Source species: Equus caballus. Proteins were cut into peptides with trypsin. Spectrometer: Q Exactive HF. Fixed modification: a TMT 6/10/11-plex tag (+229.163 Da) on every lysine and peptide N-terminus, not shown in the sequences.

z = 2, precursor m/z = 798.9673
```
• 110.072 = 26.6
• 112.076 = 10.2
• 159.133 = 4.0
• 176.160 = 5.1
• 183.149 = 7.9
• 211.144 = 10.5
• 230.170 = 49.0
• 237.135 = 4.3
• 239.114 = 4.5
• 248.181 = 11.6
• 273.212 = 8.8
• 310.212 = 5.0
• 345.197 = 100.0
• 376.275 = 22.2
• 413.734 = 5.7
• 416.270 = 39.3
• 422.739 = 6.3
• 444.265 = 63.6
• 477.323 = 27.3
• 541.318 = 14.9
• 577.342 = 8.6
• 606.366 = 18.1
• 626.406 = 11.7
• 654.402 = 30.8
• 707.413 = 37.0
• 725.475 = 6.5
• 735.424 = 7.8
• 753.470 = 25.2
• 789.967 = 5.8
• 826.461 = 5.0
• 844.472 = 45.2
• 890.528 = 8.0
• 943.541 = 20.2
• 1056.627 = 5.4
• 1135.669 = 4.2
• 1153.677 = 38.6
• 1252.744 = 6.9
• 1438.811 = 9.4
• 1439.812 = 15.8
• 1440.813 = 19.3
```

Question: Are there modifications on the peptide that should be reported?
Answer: Nope.

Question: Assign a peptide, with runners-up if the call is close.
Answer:
1. DVPIVHTETK [confident, 99%]

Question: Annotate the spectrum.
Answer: imm(H) at 110.072; int PI-CO at 183.149; int PI at 211.144; whole tag at 230.170; int VH at 237.135; int HT at 239.114; int VPI at 310.212; b1 at 345.197; y1 at 376.275; y5-H2O 2+ at 413.734; a2 at 416.270; y5 2+ at 422.739; b2 at 444.265; y2 at 477.323; b3 at 541.318; y8 2+ at 577.342; y3 at 606.366; a4 at 626.406; b4 at 654.402; y4 at 707.413; a5 at 725.475; b5 at 753.470; p-H2O 2+ at 789.967; y5-H2O at 826.461; y5 at 844.472; b6 at 890.528; y6 at 943.541; y7 at 1056.627; y8-H2O at 1135.669; y8 at 1153.677; y9 at 1252.744

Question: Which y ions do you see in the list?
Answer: y1, y2, y3, y4, y5, y6, y7, y8 and y9.

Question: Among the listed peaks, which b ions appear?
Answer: b1, b2, b3, b4, b5 and b6.

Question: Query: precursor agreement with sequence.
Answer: The m/z should be 798.9717 in theory, so the error is -5.5 ppm.